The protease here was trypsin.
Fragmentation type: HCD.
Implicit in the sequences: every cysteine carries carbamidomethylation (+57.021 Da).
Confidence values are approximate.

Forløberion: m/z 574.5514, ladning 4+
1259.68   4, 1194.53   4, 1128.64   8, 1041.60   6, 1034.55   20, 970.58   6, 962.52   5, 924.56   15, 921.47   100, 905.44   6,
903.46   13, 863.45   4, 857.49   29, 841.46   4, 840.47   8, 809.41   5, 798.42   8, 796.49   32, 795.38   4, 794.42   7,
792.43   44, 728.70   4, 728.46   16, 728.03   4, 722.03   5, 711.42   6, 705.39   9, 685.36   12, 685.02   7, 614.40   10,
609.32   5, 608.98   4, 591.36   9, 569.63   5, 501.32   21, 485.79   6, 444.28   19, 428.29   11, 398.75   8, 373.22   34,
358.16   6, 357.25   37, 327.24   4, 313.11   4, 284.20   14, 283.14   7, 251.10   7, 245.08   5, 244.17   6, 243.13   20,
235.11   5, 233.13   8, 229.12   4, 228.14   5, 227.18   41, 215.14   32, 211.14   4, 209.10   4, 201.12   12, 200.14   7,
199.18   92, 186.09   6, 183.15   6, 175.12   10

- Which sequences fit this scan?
  IEDLTQHAQMSAIENLKPTR
Confidence in the match: 99%

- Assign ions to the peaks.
  * 175.12 = y1
* 215.14 = a2
* 243.13 = b2
* 358.16 = b3
* 373.22 = y3
* 485.79 = y8^2
* 501.32 = y4
* 608.98 = y16^3
* 609.32 = y16^3 13C
* 614.40 = y5
* 685.02 = y18^3
* 685.36 = y18^3 13C
* 711.42 = y6-NH3
* 728.03 = y19^3
* 798.42 = y14^2
* 840.47 = y7-NH3
* 857.49 = y7
* 970.58 = y8
* 1041.60 = y9
* 1128.64 = y10
* 1259.68 = y11
Likely co-fragmented peptide: LLESNFSPLK (2+), giving b2 227.18, y3 357.25, y4 444.28, y6 705.39, y7 792.43, y8 921.47, y9 1034.55